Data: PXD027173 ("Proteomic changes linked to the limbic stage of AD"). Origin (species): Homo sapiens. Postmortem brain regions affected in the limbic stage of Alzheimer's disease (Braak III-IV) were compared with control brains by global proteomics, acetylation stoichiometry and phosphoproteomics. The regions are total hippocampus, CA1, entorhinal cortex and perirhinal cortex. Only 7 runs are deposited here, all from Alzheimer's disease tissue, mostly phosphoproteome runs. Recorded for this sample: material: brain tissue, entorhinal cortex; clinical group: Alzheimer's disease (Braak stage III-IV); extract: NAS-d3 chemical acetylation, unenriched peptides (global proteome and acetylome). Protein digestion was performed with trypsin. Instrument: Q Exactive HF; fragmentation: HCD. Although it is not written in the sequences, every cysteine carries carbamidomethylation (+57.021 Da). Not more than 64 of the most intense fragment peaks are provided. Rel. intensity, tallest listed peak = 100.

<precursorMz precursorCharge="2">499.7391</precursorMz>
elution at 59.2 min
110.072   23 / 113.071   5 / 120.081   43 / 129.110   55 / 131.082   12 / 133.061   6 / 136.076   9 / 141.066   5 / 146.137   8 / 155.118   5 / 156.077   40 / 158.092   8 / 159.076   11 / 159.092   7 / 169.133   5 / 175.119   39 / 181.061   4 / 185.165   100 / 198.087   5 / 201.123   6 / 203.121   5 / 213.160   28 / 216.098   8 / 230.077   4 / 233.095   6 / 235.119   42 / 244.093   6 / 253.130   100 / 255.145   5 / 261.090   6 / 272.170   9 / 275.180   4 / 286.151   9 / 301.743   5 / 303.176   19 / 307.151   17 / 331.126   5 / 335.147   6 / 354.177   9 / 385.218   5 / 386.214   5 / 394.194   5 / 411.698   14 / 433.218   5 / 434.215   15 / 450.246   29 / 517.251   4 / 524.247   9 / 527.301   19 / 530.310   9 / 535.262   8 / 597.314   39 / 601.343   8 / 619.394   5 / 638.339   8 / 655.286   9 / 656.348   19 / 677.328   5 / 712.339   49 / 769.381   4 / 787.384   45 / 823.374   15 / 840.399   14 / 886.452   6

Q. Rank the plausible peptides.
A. ASQDFFQR
Posterior probability: 99%

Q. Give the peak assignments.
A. Imm-F at 120.081, a2 at 131.082, b2-H2O at 141.066, y1-NH3 at 158.092, b2 at 159.076, y1 at 175.119, y2-NH3 at 286.151, y2 at 303.176, internal SQD at 331.126, y6-H2O²⁺ at 411.698, y3-NH3 at 433.218, y3 at 450.246, y4 at 597.314, y5 at 712.339, y6-NH3 at 823.374, y6 at 840.399

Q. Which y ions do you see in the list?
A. y1, y2, y3, y4, y5 and y6.